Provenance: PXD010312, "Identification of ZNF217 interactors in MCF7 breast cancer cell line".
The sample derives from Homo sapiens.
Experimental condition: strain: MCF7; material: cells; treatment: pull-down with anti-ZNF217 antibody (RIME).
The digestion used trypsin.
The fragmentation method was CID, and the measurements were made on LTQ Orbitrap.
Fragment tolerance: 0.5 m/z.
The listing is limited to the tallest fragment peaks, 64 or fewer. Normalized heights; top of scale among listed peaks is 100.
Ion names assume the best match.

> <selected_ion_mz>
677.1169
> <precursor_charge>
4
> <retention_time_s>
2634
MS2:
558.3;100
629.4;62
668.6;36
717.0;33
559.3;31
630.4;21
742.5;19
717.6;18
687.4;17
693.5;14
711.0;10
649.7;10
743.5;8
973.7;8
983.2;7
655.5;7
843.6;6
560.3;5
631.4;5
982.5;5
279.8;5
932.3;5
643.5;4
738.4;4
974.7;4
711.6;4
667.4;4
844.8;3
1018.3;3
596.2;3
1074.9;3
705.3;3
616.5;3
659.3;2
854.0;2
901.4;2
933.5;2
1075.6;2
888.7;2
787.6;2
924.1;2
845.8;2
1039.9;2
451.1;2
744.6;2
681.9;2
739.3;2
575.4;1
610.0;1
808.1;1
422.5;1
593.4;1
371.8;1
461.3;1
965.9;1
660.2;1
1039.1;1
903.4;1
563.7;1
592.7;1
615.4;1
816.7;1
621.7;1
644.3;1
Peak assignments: y5 at 558.3 | y5++ at 279.8 | y6 at 629.4 | y7 at 742.5 | y8 at 843.6 | b19++ at 888.7 | b20++ at 932.3 | b21++ at 982.5 | b23+++ at 717.0 | b21-H2O++ at 973.7 | b23-H2O+++ at 711.0 | b15-H2O++ or b22+++ at 693.5 | y5 iso1 at 559.3 | y6 iso1 at 630.4 | y7 iso1 at 743.5 | y8 iso1 at 844.8
Peptide candidates:
#1 GKQSPPGPGKAPLTSGIDSSTLAPSNLK 90%
Calculated mass: 2704.4396 Da
Share of listed intensity explained: 64%
Bonds covered: 5 of 27
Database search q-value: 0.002
Protein match: Zinc finger protein 217 (ZNF217, O75362)
Position in protein: 792-819
Precursor neutral mass: 2704.438 Da